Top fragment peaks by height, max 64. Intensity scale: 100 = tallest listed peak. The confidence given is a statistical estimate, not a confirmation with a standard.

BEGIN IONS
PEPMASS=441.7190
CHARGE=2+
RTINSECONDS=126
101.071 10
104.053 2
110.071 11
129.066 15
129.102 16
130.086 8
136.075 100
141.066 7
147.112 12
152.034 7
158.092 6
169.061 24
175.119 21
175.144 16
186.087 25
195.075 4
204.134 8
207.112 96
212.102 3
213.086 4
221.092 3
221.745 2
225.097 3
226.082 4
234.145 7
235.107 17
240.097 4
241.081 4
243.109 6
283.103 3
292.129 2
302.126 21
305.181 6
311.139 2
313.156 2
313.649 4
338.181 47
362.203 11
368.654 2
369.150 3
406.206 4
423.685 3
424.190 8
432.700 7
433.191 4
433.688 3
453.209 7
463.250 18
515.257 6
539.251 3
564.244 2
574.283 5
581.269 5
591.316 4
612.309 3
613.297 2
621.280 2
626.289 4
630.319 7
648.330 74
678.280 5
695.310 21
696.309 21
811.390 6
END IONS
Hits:
  AYGQTGTGK (prob. 99%)
Modified residues: none | Formula: C37H59N11O14 | Theoretical neutral mass: 881.4243 Da | Error: -1.0 ppm | Share of listed intensity explained: 56% | Backbone bonds with an ion: 8 of 8 | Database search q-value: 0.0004 | Measured neutral mass: 881.423 Da | Specificity: one end was not made by the enzyme
Identified fragments:
* 101.07 = imm Q
* 129.10 = y(1)-18
* 130.09 = y(1)-17
* 136.08 = imm Y
* 147.11 = y(1)
* 158.09 = internal-GQ-28
* 186.09 = internal-GQ
* 204.13 = y(2)
* 207.11 = a(2)
* 221.09 = internal-YG
* 235.11 = b(2)
* 292.13 = b(3)
* 305.18 = y(3)
* 362.20 = y(4)
* 463.25 = y(5)
* 574.28 = y(6)-17
* 630.32 = y(7)-18
* 648.33 = y(7)
* 811.39 = y(8)

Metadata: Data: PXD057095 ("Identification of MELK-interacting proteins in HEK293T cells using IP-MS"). Species sampled: Homo sapiens. Sample details: strain: HEK293T; material: cell lysate; extract: anti-FLAG immunoprecipitate, 3×FLAG peptide eluate; time: 48 h after transfection. The proteins had been digested by trypsin. Fragmentation by HCD; spectra measured on Q Exactive HF.